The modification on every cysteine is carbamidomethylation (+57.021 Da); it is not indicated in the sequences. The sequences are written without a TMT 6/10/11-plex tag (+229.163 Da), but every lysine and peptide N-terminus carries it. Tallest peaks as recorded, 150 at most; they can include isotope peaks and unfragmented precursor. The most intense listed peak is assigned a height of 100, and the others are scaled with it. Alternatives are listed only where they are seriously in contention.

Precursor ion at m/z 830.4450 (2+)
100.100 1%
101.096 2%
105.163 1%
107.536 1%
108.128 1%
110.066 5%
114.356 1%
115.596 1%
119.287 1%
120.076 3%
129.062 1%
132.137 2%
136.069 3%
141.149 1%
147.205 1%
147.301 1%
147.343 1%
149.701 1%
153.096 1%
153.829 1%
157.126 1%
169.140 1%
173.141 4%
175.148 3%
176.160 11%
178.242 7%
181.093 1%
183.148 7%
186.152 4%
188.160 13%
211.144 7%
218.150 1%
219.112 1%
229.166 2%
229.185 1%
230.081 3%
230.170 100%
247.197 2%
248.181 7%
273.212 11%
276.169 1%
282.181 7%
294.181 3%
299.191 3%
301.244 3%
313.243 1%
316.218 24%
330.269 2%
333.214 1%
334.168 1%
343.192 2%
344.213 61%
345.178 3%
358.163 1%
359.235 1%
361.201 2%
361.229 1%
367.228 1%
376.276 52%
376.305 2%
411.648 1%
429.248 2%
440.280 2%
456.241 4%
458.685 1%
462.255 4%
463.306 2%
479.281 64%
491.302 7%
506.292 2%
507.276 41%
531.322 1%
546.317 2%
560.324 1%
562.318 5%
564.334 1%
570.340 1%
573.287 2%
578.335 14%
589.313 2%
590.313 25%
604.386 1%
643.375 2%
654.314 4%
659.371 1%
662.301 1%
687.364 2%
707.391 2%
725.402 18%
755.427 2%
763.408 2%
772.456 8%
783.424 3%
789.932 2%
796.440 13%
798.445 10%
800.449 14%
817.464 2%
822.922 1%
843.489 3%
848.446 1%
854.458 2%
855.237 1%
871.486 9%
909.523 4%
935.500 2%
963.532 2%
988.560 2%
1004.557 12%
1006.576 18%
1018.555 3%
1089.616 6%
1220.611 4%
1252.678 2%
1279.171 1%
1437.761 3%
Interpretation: NYM[+15.9949]PLAFSDK
P(correct): 0.99
Modified residues: oxidation on M3
Precursor error: +0.6 ppm
Matched intensity: 71%
Bond coverage: 9 of 9
Organism: Homo sapiens
Precursor neutral mass: 1658.875 Da
Fragment annotation: 376.276 [y1] | 491.302 [y2] | 578.335 [y3] | 725.402 [y4] | 796.440 [y5] | 909.523 [y6] | 1006.576 [y7] | 344.213 [b1] | 507.276 [b2] | 654.314 [b3] | 560.324 [y3-H2O] | 707.391 [y4-H2O] | 988.560 [y7-H2O] | 1089.616 [y8-CH4SO] | 1252.678 [y9-CH4SO] | 590.313 [b3-CH4SO] | 687.364 [b4-CH4SO] | 800.449 [b5-CH4SO] | 871.486 [b6-CH4SO] | 1018.555 [b7-CH4SO] | 1220.611 [b9-CH4SO] | 316.218 [a1] | 479.281 [a2] | 798.445 [prec-CH4SO++] | 183.148 [internal PL-CO] | 211.144 [internal PL] | 219.112 [internal AF] | 282.181 [internal PLA] | 429.248 [internal PLAF] | 230.170 [intact tag]

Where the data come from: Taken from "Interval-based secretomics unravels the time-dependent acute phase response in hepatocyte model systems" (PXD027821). The sample material stems from Homo sapiens. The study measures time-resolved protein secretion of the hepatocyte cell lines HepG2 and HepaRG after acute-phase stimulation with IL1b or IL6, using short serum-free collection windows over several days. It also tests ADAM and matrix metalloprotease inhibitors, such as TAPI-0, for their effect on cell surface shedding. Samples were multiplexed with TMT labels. Digest: trypsin. Acquired on Q Exactive.